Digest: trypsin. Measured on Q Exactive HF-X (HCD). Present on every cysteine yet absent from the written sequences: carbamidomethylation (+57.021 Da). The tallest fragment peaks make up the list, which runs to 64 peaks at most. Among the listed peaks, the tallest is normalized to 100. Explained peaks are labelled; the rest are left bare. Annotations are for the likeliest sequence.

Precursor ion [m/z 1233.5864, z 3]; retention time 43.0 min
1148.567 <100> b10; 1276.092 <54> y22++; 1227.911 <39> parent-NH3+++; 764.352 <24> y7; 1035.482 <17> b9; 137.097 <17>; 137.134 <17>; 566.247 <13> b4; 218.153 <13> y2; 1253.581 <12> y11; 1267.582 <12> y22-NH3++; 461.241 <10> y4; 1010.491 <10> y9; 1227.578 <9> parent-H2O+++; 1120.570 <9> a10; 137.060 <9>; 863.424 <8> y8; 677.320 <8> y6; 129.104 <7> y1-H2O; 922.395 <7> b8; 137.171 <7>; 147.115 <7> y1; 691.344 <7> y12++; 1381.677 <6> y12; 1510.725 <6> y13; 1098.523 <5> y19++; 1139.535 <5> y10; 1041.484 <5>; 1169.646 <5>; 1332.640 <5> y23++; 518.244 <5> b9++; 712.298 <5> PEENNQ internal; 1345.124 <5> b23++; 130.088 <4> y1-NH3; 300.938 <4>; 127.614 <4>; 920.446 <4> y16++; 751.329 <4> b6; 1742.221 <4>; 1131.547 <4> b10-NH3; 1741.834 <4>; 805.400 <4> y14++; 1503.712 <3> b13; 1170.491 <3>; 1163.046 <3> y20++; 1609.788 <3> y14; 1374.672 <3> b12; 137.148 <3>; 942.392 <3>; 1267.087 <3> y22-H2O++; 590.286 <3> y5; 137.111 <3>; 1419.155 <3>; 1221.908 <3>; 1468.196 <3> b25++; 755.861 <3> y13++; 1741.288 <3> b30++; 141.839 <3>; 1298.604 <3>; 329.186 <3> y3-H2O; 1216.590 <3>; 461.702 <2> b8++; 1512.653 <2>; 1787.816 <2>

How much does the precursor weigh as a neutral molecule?
The calculation (m/z − 1.00728) × 3 returns 3697.737 Da.

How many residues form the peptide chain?
32 amino acid residues.

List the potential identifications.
{"MRYDANGNLIPEENNQTEVEKNEFVSSENEAK": "99%"}

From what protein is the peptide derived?
Serine protease (CKN69_02795, A0A2R8A4C0, Carnobacterium divergens), residues 1 to 32 (other genes whose proteins hold it: 1).

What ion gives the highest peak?
At m/z 1148.567 the ion is b10, which denotes the first 10 residues (MRYDANGNLI), charge 1+.

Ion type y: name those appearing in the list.
y1, y2, y4, y5, y6, y7, y8, y9, y10, y11, y12, y13, y14, y16, y19, y20, y22 and y23.